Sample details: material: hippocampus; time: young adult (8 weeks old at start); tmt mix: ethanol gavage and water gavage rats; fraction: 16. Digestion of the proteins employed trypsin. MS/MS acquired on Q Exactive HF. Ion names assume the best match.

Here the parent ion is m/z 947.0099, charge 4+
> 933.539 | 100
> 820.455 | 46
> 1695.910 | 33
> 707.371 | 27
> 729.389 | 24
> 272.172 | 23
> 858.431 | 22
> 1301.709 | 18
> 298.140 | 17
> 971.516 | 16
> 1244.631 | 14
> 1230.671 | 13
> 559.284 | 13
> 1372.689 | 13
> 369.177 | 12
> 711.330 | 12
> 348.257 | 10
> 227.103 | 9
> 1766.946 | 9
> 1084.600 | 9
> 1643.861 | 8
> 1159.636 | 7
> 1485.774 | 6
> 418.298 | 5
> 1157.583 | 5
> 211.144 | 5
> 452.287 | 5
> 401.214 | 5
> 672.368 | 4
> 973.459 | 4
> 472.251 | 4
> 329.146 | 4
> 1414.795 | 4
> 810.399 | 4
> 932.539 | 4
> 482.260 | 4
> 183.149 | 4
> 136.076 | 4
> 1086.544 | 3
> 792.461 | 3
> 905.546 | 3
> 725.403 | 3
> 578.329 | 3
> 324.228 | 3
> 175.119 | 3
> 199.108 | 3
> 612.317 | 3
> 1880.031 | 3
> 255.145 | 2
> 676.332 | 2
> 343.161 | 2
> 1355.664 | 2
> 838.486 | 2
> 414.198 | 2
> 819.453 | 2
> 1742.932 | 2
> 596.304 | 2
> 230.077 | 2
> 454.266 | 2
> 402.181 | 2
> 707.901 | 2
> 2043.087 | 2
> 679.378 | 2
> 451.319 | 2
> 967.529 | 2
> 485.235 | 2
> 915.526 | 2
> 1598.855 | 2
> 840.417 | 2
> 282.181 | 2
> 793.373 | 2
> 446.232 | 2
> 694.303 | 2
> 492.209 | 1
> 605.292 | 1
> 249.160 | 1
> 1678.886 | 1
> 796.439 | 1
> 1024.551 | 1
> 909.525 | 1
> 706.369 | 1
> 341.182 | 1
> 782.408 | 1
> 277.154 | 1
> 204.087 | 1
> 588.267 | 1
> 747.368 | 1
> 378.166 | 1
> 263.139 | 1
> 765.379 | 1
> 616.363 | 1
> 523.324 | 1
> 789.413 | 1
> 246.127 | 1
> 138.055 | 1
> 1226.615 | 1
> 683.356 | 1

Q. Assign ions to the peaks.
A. 136.076 [imm. Y], 175.119 [y1], 183.149 [internal-LP-CO], 199.108 [internal-PE-CO], 211.144 [internal-LP], 227.103 [internal-PE], 230.077 [internal-ND], 249.160 [internal-YL-CO], 255.145 [y2-NH3], 263.139 [internal-VY], 272.172 [y2], 277.154 [internal-YL], 282.181 [internal-LAP], 298.140 [internal-PEA], 324.228 [internal-LLP], 329.146 [internal-NDV], 343.161 [internal-IND], 369.177 [internal-PEAA], 378.166 [internal-DVY], 401.214 [y3], 402.181 [internal-LQC(cam)], 414.198 [internal-AIND], 418.298 [b1], 452.287 [internal-PLLQ], 472.251 [y4], 482.260 [internal-PEAAI], 492.209 [internal-NDVY], 559.284 [y5], 578.329 [b2], 596.304 [internal-PEAAIN], 612.317 [internal-PLLQC(cam)], 672.368 [y6], 679.378 [a3], 707.371 [b3], 725.403 [internal-PLLQC(cam)L], 729.389 [y7], 792.461 [a4], 820.455 [b4], 840.417 [y8-H2O], 858.431 [y8], 905.546 [a5], 915.526 [b5-H2O], 933.539 [b5], 971.516 [y9], 1084.600 [y10], 1159.636 [b7], 1226.615 [y11-H2O], 1230.671 [b8], 1244.631 [y11], 1301.709 [b9], 1355.664 [y12-NH3], 1372.689 [y12], 1414.795 [b10], 1485.774 [y13], 1598.855 [y14], 1643.861 [b12], 1678.886 [y15-NH3], 1695.910 [y15], 1742.932 [b13], 1766.946 [y16], 1880.031 [y17], 2043.087 [y18]

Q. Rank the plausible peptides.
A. (tmtpro)-IC(cam)ELLPEAAINDVYLAPLLQC(cam)LIEGLSAEPR
How sure: 99%
Other candidates: none in contention

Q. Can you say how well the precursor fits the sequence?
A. The calculated m/z comes out at 947.0102, for an error of -0.3 ppm.

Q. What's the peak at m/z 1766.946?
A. The ion at m/z 1766.946 is y16, corresponding to the last 16 residues (APLLQCLIEGLSAEPR), charge 1+.

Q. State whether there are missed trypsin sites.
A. No site was missed.